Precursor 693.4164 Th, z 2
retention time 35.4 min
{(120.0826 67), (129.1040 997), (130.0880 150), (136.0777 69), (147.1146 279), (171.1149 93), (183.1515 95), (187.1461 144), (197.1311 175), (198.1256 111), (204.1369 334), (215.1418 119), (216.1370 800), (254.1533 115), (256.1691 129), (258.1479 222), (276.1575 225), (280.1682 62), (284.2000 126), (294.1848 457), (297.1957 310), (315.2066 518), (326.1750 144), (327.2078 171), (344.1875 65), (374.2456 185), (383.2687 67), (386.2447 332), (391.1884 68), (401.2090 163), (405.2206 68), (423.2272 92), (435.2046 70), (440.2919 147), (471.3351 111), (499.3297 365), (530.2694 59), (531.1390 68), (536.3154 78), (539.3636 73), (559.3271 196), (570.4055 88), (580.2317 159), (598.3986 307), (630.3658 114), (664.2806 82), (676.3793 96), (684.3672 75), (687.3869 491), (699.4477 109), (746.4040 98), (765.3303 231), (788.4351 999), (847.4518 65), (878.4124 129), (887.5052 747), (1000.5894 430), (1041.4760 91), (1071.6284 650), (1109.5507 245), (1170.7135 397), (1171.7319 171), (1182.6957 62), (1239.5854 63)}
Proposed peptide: SKVALVTGAGQGIGK
Confidence: 99%
Lower-ranked matches: none found
Mods: none
Elemental formula: C60H108N18O19
Share of listed intensity explained: 66%
Bond coverage: 11 of 14
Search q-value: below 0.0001
Measured neutral mass: 1384.818 Da
Residues whose order the peaks leave open: S1-K2, G10-Q11, G12-I13
Peaks accounted for: 147.1146 [y(1)]; 204.1369 [y(2)]; 374.2456 [y(4)]; 559.3271 [y(6)]; 630.3658 [y(7)]; 687.3869 [y(8)]; 788.4351 [y(9)]; 887.5052 [y(10)]; 1000.5894 [y(11)]; 1071.6284 [y(12)]; 536.3154 [y(12)^2]; 216.1370 [b(2)]; 315.2066 [b(3)]; 386.2447 [b(4)]; 499.3297 [b(5)]; 598.3986 [b(6)]; 699.4477 [b(7)]; 1182.6957 [b(13)]; 129.1040 [y(1)-18]; 130.0880 [y(1)-17]; 198.1256 [b(2)-18]; 297.1957 [b(3)-18]; 471.3351 [a(5)]; 570.4055 [a(6)]; 171.1149 [internal VA]; 258.1479 [internal VTG]; 284.2000 [internal VAL]; 383.2687 [internal VALV]

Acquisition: Recorded for this sample: material: bacterial cells; medium: meat simulation medium; time: exponential growth phase. Proteins were digested with trypsin. Fragmentation by HCD; spectra measured on Q Exactive HF-X.